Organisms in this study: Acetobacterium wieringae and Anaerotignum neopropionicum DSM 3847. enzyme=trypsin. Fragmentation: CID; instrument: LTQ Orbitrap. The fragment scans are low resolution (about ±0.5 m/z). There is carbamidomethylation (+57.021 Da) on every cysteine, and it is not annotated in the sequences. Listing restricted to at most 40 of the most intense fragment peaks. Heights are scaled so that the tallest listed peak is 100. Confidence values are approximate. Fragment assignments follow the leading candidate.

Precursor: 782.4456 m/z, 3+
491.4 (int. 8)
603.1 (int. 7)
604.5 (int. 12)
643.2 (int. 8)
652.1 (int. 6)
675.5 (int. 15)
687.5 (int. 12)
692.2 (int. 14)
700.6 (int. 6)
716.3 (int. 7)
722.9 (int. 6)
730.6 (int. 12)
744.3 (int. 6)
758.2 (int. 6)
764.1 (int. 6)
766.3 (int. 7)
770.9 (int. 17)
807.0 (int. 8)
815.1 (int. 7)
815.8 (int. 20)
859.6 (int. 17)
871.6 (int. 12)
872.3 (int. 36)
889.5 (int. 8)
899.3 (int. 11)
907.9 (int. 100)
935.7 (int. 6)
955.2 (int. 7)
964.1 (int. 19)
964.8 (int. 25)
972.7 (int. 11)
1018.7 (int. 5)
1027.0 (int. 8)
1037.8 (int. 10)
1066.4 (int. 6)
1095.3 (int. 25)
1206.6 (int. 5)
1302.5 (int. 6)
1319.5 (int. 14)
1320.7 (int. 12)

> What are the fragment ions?
| m/z | ion |
|---|---|
| 491.4 | y(4) |
| 604.5 | y(5) |
| 652.1 | b(12)^2 |
| 675.5 | y(6) |
| 687.5 | b(13)^2 |
| 692.2 | y(19)^3 |
| 730.6 | y(20)^3 |
| 744.3 | b(14)^2 |
| 815.8 | y(15)^2 |
| 859.6 | y(8) |
| 871.6 | b(17)^2 |
| 872.3 | y(16)^2 |
| 907.9 | y(17)^2 |
| 955.2 | y(18)-18^2 |
| 964.1 | y(18)^2 |
| 972.7 | y(9) |
| 1037.8 | y(19)^2 |
| 1095.3 | y(20)^2 |

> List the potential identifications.
- GVDFIAINTDKQALALALSEKK (99%)